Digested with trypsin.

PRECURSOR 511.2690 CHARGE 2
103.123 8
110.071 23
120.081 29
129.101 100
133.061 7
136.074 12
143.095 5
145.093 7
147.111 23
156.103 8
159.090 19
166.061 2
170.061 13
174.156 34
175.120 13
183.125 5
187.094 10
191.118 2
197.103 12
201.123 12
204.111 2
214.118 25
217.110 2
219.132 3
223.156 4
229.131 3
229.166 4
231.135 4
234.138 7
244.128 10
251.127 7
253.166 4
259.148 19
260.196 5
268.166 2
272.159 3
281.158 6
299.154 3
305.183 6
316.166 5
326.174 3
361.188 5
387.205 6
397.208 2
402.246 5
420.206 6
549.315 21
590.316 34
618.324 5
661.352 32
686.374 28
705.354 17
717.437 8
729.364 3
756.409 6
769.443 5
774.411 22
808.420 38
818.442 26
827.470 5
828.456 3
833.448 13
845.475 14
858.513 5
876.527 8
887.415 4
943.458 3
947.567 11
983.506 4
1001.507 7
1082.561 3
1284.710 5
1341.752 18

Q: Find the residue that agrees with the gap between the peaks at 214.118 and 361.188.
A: Peak-to-peak difference 147.070; matches phenylalanine (F), residue mass 147.068.

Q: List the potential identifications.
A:
- VNFAGLDASK 99%

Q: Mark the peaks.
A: 129.101 is y(1)-H2O; 808.420 is y(8); 590.316 is y(6); 661.352 is y(7); 120.081 is immonium F; 214.118 is b(2); 147.111 is y(1); 420.206 is y(4); 305.183 is y(3); 361.188 is b(3)

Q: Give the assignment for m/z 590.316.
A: It is y(6) at m/z 590.316: the last 6 residues (GLDASK), charge 1+.

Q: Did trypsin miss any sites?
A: None were missed.